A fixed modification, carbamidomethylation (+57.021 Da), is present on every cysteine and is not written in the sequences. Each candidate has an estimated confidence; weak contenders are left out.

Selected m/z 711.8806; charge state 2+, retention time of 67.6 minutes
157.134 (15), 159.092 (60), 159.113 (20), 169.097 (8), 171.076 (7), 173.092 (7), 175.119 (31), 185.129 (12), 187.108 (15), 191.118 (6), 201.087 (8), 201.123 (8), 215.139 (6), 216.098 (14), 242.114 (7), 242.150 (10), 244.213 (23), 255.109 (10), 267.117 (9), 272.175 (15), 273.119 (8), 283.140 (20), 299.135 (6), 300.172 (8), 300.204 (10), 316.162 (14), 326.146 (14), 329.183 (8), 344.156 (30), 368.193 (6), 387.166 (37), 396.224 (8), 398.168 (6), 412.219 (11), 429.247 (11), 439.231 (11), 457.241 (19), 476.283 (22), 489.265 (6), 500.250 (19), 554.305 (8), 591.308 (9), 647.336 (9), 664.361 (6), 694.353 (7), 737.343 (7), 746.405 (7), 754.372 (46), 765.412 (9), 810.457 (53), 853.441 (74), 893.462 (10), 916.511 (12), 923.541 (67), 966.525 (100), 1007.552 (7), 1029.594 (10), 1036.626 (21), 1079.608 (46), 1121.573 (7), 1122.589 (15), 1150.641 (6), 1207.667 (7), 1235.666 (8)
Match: GASGAIIVYDITSR [very high]
Formula: C62H103N17O21; Calculated mass: 1421.7514 Da; Precursor mass error: -3.4 ppm; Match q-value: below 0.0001; Organism: Entamoeba histolytica
Fragment annotation: 157.134 [AI-CO internal], 175.119 [y1], 185.129 [AI internal], 215.139 [IT internal], 216.098 [b3], 242.150 [GAI internal], 255.109 [b4-H2O], 273.119 [b4], 316.162 [a5], 326.146 [b5-H2O], 329.183 [SGAI internal], 344.156 [b5], 429.247 [a6], 439.231 [b6-H2O], 457.241 [b6], 476.283 [y4], 591.308 [y5], 737.343 [y6-NH3], 754.372 [y6], 853.441 [y7], 966.525 [y8], 1079.608 [y9], 1150.641 [y10], 1207.667 [y11]

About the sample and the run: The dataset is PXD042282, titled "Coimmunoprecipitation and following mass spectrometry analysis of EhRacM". Sample organism: Entamoeba histolytica HM-1:IMSS. Conditions of this sample: strain: HM-1:IMSS; material: trophozoites; genotype: HA-EhRacM overexpression; treatment: DSP crosslinking; medium: BIS medium; extract: anti-HA co-immunoprecipitation eluate. Enzyme: trypsin. The data come from Orbitrap Fusion Lumos.